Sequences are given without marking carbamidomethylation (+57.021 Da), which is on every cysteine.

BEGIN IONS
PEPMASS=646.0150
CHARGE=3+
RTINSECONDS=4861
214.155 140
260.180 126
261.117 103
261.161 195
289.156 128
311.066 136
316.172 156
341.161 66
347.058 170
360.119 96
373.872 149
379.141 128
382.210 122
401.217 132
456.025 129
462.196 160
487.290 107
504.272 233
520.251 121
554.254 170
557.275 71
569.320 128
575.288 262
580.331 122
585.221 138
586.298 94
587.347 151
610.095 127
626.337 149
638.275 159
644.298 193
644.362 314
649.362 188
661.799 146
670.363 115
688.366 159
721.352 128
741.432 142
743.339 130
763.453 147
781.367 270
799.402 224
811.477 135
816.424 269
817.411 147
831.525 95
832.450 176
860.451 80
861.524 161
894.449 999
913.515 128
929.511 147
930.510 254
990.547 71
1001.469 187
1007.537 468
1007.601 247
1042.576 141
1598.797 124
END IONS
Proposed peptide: AHPDVFNILLQLLDDGR, probability 0.99
Modifications: none; Chemical formula: C87H138N24O26; Precursor error: +0.9 ppm; Intensity explained: 34%; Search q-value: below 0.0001; Neutral mass: 1935.023 Da; Residues whose order the peaks leave open: A1-V5, F6-N7, D14-R17
Explained peaks: y(4) (462.20), b(9)^2 (504.27), b(5) (520.25), y(5)-H2O (557.28), y(5) (575.29), y(6)-H2O (670.36), y(6) (688.37), b(7) (781.37), y(7)-NH3 (799.40), y(7) (816.42), b(8) (894.45), y(8) (929.51), b(9) (1007.54)

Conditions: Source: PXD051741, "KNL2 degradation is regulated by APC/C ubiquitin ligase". The sample is from Arabidopsis thaliana. Recorded for this sample: extract: IgG bead affinity purification, in-gel tryptic digest. For digestion, trypsin was used. For these measurements the instrument was maXis.